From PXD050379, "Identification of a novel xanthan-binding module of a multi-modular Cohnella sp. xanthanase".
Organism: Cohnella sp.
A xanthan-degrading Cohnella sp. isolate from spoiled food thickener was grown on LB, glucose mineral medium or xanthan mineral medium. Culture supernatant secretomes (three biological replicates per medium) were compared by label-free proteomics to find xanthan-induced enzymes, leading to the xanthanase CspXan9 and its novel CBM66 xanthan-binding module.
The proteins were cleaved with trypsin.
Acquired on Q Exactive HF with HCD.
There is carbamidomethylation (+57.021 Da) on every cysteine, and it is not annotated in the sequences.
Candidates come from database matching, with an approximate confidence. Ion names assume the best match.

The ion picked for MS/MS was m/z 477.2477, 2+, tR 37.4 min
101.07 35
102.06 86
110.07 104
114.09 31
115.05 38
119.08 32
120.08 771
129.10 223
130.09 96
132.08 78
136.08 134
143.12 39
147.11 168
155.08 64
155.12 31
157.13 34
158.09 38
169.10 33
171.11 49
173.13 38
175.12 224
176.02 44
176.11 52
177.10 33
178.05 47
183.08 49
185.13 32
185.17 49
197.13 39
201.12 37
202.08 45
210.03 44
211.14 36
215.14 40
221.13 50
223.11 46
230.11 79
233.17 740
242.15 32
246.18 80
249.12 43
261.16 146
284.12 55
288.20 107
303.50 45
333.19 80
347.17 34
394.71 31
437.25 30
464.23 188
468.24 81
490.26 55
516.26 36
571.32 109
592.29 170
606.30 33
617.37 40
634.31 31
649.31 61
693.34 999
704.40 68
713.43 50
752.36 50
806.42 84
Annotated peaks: 175.12 -> y1, 333.19 -> y3, 464.23 -> y4, 592.29 -> y5, 693.34 -> y6, 347.17 -> y6++, 806.42 -> y7, 261.16 -> b2, 490.26 -> b4, 158.09 -> y1-NH3, 394.71 -> y7-H2O++, 233.17 -> a2, 468.24 -> precursor-H2O++, 197.13 -> internal-IT-H2O, 215.14 -> internal-IT, 230.11 -> internal-TQ, 101.07 -> immonium Q, 120.08 -> immonium F
Leading candidate: FITQMSAR [very strong, 99%]
Mods: none
Chemical formula: C41H68N12O12S
Monoisotopic mass: 952.4800 Da
Mass error: +0.8 ppm
Backbone bonds with an ion: 6 of 7
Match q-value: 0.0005
Protein: tRNA (guanine-N(7)-)-methyltransferase (trmB, A0ABT6TLR1)
Residues: 51-58
Precursor neutral mass: 952.481 Da